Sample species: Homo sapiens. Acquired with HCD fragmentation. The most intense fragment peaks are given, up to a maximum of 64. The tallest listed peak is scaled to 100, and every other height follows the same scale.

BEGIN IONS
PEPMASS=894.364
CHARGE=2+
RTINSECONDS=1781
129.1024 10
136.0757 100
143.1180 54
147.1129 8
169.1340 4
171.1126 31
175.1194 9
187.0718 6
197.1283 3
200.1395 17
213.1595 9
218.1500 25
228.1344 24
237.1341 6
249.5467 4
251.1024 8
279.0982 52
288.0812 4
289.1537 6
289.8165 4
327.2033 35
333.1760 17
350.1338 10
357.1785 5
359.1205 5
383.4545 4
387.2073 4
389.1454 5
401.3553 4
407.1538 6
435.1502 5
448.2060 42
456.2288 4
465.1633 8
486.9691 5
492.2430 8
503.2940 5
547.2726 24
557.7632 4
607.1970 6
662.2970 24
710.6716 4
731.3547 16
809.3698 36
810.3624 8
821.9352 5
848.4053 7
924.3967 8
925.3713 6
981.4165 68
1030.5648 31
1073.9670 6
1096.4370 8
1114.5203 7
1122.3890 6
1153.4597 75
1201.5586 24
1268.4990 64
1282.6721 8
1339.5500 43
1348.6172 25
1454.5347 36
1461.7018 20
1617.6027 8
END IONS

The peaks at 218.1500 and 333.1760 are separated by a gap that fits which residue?
The gap comes to 115.0260. The residue that fits is aspartate (D), residue mass 115.0269.

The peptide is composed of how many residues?
17 residues.

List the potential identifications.
- GIYDADGDGDFDVDDAK, 0.99

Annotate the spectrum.
129.1024 [y1-H2O+], 136.0757 [immonium Y], 143.1180 [a2+], 147.1129 [y1+], 171.1126 [b2+], 187.0718 [internal-DA], 200.1395 [y2-H2O+], 218.1500 [y2+], 251.1024 [internal-YD-CO], 279.0982 [internal-YD], 288.0812 [internal-DGD], 333.1760 [y3+], 350.1338 [internal-YDA], 359.1205 [internal-DADG], 435.1502 [internal-DGDF], 448.2060 [y4+], 465.1633 [internal-YDAD], 547.2726 [y5+], 662.2970 [y6+], 809.3698 [y7+], 924.3967 [y8+], 981.4165 [y9+], 1096.4370 [y10+], 1153.4597 [y11+], 1268.4990 [y12+], 1339.5500 [y13+], 1454.5347 [y14+], 1617.6027 [y15+]

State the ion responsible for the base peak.
The peak at m/z 136.0757 is assigned to immonium Y, which represents the immonium ion of tyrosine.

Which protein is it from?
Aspartyl/asparaginyl beta-hydroxylase (ASPH, Q12797), residues 88 to 104.